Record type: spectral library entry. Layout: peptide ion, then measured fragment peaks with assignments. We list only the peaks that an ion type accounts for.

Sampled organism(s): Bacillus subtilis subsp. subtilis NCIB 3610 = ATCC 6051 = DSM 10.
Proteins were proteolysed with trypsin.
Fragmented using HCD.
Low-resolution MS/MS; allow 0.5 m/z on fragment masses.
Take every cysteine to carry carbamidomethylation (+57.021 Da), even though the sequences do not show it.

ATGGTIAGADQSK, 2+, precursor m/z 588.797
> 212.06 11 [b3-H2O+]
> 216.17 13 [y2-H2O+]
> 234.20 9 [y2+]
> 269.15 6 [b4-H2O+]
> 287.08 9 [b4+]
> 344.22 6 [y3-H2O+]
> 345.09 8 [y3-NH3+]
> 362.19 13 [y3+]
> 370.05 18 [b5-H2O+]
> 388.19 9 [b5+]
> 459.13 6 [y4-H2O+]
> 473.22 5 [a6+]
> 477.14 12 [y4+]
> 483.22 17 [b6-H2O+]
> 493.83 10 [y11-H2O++]
> 501.16 4 [b6+]
> 530.21 4 [y5-H2O+]
> 548.17 8 [y5+]
> 579.98 17 [precursor-H2O++]
> 605.23 73 [y6+]
> 606.25 11 [y6+ iso1]
> 676.24 100 [y7+]
> 677.23 24 [y7+ iso1]
> 789.31 33 [y8+]
> 790.27 10 [y8+ iso1]
> 947.34 8 [y10+]
> 948.49 4 [y10+ iso1]
> 986.50 7 [y11-H2O+]
> 1004.45 36 [y11+]
> 1005.49 15 [y11+ iso1]
Estimated confidence: near certain, 99%